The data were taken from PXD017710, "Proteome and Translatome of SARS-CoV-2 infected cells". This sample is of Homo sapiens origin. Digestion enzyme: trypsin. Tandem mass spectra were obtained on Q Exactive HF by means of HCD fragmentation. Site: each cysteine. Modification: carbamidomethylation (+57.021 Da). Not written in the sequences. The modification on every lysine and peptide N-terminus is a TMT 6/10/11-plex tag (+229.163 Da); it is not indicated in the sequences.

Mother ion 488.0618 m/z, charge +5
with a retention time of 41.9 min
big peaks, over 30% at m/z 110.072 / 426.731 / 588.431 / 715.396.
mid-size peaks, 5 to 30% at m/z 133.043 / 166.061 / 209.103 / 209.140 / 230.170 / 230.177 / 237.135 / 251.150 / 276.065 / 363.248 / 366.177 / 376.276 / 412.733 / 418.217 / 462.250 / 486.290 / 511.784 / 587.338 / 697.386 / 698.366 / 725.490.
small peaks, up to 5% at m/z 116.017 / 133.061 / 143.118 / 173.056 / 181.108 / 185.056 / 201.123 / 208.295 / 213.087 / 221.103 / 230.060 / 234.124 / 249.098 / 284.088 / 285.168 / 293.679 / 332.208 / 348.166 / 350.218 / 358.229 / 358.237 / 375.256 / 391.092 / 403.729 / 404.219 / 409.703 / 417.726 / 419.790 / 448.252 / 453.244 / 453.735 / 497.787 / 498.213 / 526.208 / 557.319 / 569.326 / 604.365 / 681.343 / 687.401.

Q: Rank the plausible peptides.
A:
1) QQTQHAVEGDCDIHVLK	99%

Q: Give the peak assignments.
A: y1 at 376.276; y3 at 588.431; y4 at 725.490; y4^2 at 363.248; y5^2 at 419.790; y7^2 at 557.319; b1 at 358.229; b2 at 486.290; b3 at 587.338; b4 at 715.396; b5^2 at 426.731; b6^2 at 462.250; b7^2 at 511.784; b3-H2O at 569.326; b4-H2O at 697.386; b4-NH3 at 698.366; b5-H2O^2 at 417.726; b5-NH3^2 at 418.217; b6-H2O^2 at 453.244; b6-NH3^2 at 453.735; a4 at 687.401; int. GD at 173.056; int. HA-CO at 181.108; int. HA at 209.103; int. HV-CO at 209.140; int. HV at 237.135; int. IH at 251.150; int. DC at 276.065; int. IHV at 350.218; int. DIH at 366.177; int. DCD at 391.092; int. CDIH at 526.208; imm. H at 110.072; imm. C(cam) at 133.043; intact tag at 230.170